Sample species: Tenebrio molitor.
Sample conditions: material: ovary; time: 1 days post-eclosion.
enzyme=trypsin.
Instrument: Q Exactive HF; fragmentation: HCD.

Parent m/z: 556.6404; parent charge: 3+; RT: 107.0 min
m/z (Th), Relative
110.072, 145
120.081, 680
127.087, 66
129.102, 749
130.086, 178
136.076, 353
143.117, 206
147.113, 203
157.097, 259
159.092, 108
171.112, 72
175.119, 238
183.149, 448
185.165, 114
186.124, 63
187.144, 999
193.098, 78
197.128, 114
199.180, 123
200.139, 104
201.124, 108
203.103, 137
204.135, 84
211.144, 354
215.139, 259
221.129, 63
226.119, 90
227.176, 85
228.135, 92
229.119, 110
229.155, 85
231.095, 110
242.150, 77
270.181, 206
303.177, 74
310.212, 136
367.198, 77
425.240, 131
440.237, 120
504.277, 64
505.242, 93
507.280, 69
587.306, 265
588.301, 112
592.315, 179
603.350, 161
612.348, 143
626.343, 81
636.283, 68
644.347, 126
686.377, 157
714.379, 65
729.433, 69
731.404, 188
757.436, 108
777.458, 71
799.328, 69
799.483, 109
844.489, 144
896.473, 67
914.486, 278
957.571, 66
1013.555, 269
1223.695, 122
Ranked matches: {"TLTEPIVDLVFHQR": "99%"}
Explained intensity: 41%
Cleavages seen: 9 of 13
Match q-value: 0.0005
From protein: Coronin (GEV33_008154, A0A8J6HI18)
Location: 119-132
Residues whose order the peaks leave open: T1-L2, T3-E4, P5-I6, D8-L9
Ion assignments:
  110.072 imm. H
  120.081 imm. F
  175.119 y1
  187.144 a2
  197.128 b2-H2O
  215.139 b2
  303.177 y2
  310.212 PIV internal
  425.240 PIVD internal
  440.237 y3
  507.280 y8²⁺
  587.306 y4
  603.350 y10-H2O²⁺
  612.348 y10²⁺
  686.377 y5
  896.473 y7-H2O
  914.486 y7
  1013.555 y8
  1223.695 y10